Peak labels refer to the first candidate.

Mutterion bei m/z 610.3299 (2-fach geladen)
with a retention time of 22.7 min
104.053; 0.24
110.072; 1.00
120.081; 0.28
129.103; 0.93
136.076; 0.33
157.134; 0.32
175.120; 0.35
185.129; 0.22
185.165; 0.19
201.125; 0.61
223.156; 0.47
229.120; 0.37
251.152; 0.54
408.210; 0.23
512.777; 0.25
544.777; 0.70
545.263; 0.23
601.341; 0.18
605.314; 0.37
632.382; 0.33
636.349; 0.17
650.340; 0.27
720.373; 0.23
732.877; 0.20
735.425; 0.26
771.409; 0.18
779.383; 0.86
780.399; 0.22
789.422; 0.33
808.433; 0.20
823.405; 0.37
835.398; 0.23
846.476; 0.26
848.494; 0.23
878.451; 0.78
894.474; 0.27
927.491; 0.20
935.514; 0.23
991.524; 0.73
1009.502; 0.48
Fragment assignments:
408.210 y4
650.340 y6
779.383 y7
878.451 y8
229.120 b2
129.103 y1-H2O
201.125 a2
Top hit: EVIVEEISSSK - 0.99
Precursor error: +8.9 ppm | Matched intensity: 27% | Backbone bonds with an ion: 5 of 10 | Protein match: CBS domain-containing protein (MMP1251, Q6LXU6) | Protein positions: 70-80 | Species: Methanococcus maripaludis | Observed mass: 1218.645 Da | Order not shown by the fragments: E1-V2, E6-I7, S8-K11

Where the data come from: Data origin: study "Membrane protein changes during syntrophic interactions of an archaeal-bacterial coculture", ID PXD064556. Species in the dataset: Nitratidesulfovibrio vulgaris str. Hildenborough and Methanococcus maripaludis S2. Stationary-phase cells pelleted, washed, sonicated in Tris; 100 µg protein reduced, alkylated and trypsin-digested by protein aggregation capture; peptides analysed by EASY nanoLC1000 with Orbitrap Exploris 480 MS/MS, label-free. Experimental condition: material: whole cells; medium: CCMA medium, anaerobic, 37 °C; time: stationary phase. The protease used was trypsin. For these measurements the instrument was Orbitrap Exploris 480 and fragmentation was done by HCD.